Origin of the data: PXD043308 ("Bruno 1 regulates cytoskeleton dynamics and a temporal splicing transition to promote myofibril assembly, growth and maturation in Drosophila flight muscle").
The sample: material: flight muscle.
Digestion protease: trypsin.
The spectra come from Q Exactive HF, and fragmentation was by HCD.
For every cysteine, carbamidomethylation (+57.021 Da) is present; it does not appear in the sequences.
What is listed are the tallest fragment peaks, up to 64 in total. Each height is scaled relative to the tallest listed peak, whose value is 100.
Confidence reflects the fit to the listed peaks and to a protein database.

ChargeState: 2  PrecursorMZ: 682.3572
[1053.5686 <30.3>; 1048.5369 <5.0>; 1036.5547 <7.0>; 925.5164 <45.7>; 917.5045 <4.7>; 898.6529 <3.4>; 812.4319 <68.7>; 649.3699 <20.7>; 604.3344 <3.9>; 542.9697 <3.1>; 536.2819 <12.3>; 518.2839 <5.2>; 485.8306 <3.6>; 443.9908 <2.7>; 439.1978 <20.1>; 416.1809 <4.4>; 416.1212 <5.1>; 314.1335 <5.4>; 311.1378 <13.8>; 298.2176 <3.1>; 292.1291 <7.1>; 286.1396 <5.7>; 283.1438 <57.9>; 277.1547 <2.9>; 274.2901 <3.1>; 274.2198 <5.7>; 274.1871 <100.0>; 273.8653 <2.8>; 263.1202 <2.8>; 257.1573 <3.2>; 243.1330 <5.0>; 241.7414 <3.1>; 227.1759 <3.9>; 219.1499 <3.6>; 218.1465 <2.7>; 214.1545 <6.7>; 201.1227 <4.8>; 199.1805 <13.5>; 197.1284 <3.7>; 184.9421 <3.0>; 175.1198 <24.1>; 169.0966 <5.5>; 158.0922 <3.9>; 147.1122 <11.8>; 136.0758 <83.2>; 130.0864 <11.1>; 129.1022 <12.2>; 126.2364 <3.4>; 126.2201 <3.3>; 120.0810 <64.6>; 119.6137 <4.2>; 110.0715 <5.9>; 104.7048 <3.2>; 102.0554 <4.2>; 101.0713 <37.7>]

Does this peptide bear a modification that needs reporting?
No modification to report.

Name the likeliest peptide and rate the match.
FYQIYLFDVR [0.99]

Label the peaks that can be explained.
274.1871 (y2) | 136.0758 (imm Y) | 812.4319 (y6) | 120.0810 (imm F) | 283.1438 (a2) | 925.5164 (y7) | 101.0713 (imm Q) | 1053.5686 (y8) | 175.1198 (y1) | 649.3699 (y5) | 439.1978 (b3) | 311.1378 (b2) | 536.2819 (y4) | 292.1291 (internal-YQ) | 1036.5547 (y8-NH3) | 518.2839 (y8-H2O++) | 158.0922 (y1-NH3) | 257.1573 (y2-NH3) | 277.1547 (internal-IY)

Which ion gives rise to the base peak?
The peak at m/z 274.1871 is the ion y2, which here means the last 2 residues (VR), charge 1+.

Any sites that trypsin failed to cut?
No site was missed.